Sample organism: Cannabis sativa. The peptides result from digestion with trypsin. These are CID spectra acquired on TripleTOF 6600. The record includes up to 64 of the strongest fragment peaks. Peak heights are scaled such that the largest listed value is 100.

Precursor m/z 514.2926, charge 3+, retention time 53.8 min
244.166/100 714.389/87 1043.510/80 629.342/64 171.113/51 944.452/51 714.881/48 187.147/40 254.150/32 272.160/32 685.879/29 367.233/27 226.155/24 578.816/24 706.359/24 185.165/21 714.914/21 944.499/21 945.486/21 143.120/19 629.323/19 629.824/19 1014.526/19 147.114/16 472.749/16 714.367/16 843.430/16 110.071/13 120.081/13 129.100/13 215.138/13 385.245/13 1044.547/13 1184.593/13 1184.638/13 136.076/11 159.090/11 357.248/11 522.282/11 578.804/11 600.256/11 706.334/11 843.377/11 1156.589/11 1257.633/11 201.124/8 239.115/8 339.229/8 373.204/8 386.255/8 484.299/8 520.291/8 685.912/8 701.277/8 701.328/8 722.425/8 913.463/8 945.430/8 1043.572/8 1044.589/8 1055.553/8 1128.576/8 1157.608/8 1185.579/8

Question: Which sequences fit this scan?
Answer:
- IGITIVTHWFEPK (0.99)

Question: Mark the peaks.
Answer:
Imm-H	110.071
Imm-F	120.081
a2	143.120
y1	147.114
Imm-W	159.090
b2	171.113
IT-28 internal	187.147
VT internal	201.124
IT internal	215.138
y2-18	226.155
TH internal	239.115
y2	244.166
GIT-18 internal	254.150
GIT internal	272.160
a4	357.248
b4-18	367.233
y3	373.204
b4	385.245
y9^2+	578.816
HWFE internal	600.256
y10^2+	629.342
y11^2+	685.879
y5	706.359
y12^2+	714.389
y6	843.430
y7	944.452
y8	1043.510

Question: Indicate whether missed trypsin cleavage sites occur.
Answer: There are none.

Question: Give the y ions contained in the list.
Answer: y1, y2, y3, y5, y6, y7, y8, y9, y10, y11 and y12.

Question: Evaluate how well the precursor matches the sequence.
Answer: The error is +7.1 ppm relative to the theoretical m/z of 514.2889.

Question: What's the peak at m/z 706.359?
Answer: The peak at m/z 706.359 comes from y5, that is, the last 5 residues (WFEPK), charge 1+.